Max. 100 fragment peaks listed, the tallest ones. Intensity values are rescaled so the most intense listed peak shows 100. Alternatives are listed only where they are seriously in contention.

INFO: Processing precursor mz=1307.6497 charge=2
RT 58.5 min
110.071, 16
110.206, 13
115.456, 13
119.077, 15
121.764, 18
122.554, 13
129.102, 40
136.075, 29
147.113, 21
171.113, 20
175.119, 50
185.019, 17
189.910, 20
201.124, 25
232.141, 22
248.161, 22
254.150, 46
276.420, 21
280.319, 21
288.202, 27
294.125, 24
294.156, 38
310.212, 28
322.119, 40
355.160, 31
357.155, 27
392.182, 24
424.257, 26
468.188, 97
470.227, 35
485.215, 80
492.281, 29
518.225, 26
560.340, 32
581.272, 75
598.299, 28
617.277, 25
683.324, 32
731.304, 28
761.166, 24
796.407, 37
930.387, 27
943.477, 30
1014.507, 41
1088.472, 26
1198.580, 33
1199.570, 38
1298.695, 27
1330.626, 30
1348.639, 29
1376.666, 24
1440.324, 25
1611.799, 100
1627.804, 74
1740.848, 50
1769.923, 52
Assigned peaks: 110.071 is Imm-H | 136.075 is Imm-Y | 175.119 is y1 | 232.141 is y2 | 357.155 is b2 | 468.188 is b3-NH3 | 485.215 is b3 | 581.272 is b4-NH3 | 598.299 is b4 | 683.324 is y6 | 796.407 is y7 | 943.477 is y8 | 1014.507 is y9 | 1611.799 is y14 | 1740.848 is y15
Shortlist:
1. [Acetyl]-QWQIYIEPSINWAFLGQHEGR	65%

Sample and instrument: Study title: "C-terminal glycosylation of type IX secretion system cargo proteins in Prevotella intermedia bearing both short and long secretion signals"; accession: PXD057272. The sample was prepared from Prevotella intermedia ATCC 25611 = DSM 20706. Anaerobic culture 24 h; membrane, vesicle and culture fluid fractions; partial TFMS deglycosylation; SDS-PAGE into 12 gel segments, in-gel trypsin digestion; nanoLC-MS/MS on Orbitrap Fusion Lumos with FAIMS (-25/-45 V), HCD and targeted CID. Sample conditions: strain: ATCC 25611; medium: brain-heart infusion and tryptic soy broth with hemin, vitamin K and cysteine; time: 24 h growth. Digestion: trypsin. The data come from Orbitrap Fusion Lumos.